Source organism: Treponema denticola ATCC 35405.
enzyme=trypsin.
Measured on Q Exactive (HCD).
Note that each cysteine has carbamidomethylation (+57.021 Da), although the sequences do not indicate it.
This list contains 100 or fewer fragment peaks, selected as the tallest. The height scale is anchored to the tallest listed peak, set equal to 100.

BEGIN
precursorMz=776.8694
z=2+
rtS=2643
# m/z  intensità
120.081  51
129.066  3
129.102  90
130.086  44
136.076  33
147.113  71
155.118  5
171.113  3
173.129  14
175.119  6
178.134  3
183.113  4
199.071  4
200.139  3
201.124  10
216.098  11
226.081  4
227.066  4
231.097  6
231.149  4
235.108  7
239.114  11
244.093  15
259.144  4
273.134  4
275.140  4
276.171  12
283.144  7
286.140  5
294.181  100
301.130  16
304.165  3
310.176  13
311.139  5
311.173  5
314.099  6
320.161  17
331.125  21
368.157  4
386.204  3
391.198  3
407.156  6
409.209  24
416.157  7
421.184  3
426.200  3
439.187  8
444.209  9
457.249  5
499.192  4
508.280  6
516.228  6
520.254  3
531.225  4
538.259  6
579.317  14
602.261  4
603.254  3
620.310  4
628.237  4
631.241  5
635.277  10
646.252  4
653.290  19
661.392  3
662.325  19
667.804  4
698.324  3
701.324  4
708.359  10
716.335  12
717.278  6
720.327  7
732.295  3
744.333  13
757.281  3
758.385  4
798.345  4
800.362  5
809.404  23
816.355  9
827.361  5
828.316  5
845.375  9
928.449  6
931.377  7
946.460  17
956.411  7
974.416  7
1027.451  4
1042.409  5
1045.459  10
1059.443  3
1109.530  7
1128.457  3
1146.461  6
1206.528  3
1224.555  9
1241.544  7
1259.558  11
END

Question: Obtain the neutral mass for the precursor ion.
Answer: Neutral mass = 2 × (m/z − 1.00728) = 1551.724 Da.

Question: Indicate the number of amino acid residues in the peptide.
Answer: Length: 13 residues.

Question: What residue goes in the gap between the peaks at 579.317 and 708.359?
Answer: The gap amounts to 129.042; the matching residue is glutamate (E) at residue mass 129.043.

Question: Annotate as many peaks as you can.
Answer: y1 +K (147.113) | y2 +F (294.181) | y3 +D (409.209) | y4 +V (508.280) | y5 +A (579.317) | y6 +E (708.359) | y7 +T (809.404) | y8 +H (946.460) | y9 +Y (1109.530) | y10 +D (1224.555) | y12++ +SQ (720.327) | b2 +LS (201.124) | b4 +QD (444.209) | b6 +YH (744.333) | b7 +T (845.375) | b8 +E (974.416) | b9 +A (1045.459) | b11 +VD (1259.558) | y1-H2O (129.102) | y1-NH3 (130.086) | y2-H2O (276.171) | y3-H2O (391.198) | y8-H2O (928.449) | y11-H2O++ (667.804) | b2-H2O (183.113) | b3-H2O (311.173) | b4-H2O (426.200) | b7-H2O (827.361) | b8-H2O (956.411) | b9-H2O (1027.451) | b11-H2O (1241.544) | a2 (173.129) | a6 (716.335) | internal AV (171.113) | internal SQ (216.098) | internal TE (231.097) | internal HT (239.114) | internal QD (244.093) | internal YH-CO (273.134) | internal AVD (286.140) | internal YH (301.130) | internal SQD (331.125) | internal HTE (368.157) | internal QDY (407.156) | internal DYH (416.157) | immonium F (120.081) | immonium Y (136.076)

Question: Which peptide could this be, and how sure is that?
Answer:
1. LSQDYHTEAVDFK, probability 99%

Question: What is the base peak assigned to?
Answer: The ion y2 accounts for m/z 294.181: the last 2 residues (FK), charge 1+.

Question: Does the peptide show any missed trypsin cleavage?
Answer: None present.

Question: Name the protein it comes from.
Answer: Large ribosomal subunit protein uL6 (rplF, Q73PL7), residues 33 to 45.